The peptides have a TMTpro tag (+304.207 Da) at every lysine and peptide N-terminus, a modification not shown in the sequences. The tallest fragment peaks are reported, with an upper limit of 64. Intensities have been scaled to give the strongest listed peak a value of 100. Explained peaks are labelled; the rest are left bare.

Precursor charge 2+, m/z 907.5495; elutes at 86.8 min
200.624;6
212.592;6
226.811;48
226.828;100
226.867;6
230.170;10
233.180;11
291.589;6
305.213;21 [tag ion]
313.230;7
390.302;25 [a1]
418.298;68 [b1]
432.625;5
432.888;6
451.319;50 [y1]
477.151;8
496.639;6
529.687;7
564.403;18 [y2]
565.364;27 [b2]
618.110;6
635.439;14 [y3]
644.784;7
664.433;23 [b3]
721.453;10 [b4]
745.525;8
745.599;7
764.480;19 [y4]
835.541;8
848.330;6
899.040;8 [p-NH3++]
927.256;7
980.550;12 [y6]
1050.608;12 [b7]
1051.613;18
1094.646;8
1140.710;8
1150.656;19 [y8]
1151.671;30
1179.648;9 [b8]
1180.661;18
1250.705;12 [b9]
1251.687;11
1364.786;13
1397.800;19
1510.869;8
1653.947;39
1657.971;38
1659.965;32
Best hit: IFVGLTDEALK
How sure: very strong, 99%
Formula: C72[13C]14H142N14[15N]4O23; Monoisotopic mass: 1813.0846 Da; Error: -0.1 ppm; Bond coverage: 9 of 10; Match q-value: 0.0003; Order taken from the database: T6-D7

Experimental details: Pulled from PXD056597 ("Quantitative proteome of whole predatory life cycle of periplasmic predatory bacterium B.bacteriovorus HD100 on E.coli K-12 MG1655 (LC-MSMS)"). The origin of the sample is Bdellovibrio bacteriovorus HD100. Protease: trypsin. Data were collected on Orbitrap Fusion Lumos.